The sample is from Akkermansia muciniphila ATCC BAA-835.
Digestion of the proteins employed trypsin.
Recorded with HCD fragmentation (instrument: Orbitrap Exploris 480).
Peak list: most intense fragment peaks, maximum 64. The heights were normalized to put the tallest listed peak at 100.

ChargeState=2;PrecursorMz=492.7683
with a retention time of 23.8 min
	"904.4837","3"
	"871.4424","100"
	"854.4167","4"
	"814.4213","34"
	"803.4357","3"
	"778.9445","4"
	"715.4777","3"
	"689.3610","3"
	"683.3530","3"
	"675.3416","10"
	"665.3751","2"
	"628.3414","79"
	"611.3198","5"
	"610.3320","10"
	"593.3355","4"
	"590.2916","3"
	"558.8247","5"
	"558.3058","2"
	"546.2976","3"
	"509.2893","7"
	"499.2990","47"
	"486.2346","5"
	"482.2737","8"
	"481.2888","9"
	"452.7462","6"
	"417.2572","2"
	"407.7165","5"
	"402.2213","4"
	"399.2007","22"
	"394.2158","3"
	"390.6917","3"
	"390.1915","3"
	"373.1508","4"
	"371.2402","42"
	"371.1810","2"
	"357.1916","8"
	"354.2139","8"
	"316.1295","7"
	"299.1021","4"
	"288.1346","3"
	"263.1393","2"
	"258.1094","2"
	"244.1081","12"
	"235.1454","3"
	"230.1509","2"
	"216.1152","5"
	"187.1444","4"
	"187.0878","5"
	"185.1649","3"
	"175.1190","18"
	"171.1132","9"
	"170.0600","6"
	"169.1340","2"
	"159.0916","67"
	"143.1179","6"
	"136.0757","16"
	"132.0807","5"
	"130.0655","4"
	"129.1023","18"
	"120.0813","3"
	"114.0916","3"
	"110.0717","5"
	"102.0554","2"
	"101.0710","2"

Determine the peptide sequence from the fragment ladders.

With a charge of 2+, the precursor at m/z 492.7683 amounts to 983.522 Da as a neutral molecule.

From the C-terminus, the y series, with water plus one proton (19.018) as its origin:
y1 175.1190: +156.1012 = R
y3 371.2402: +196.1212 = a gap (could be P + V, in either order)
y4 499.2990: +128.0588 = Q
y5 628.3414: +129.0424 = E
y6 814.4213: +186.0799 = W
y7 871.4424: +57.0211 = G
Going from the last y ion to the whole peptide (MH+): 113.09 = L/I

b series from the N-terminal end, starting value H+ (1.007):
b2 171.1132: +170.1059 = a gap (could be A + V, or G + L/I, in either order)
b3 357.1916: +186.0784 = W
b4 486.2346: +129.0430 = E

From these steps alone: LGWEQ[196.1212 Da]R. L stands for leucine or isoleucine, which have the same mass.

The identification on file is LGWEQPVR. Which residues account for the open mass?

196.1212 Da is PV, whose residues add up to 196.121.
Its calculated mass is 983.519 Da, and the precursor gives 983.522.

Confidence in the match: almost certain, 99%
Matched peaks:
871.4424	y7
628.3414	y5
159.0916	imm W
499.2990	y4
371.2402	y3
814.4213	y6
399.2007	y6-NH3 2+
175.1190	y1
244.1081	int. GW
610.3320	y5-H2O
481.2888	y4-H2O
171.1132	b2
482.2737	y4-NH3
357.1916	b3
354.2139	y3-NH3
316.1295	int. WE
143.1179	a2
486.2346	b4
216.1152	int. GW-CO
611.3198	y5-NH3
407.7165	y6 2+
854.4167	y7-NH3
373.1508	int. GWE
288.1346	int. WE-CO
101.0710	imm Q
102.0554	imm E
258.1094	int. EQ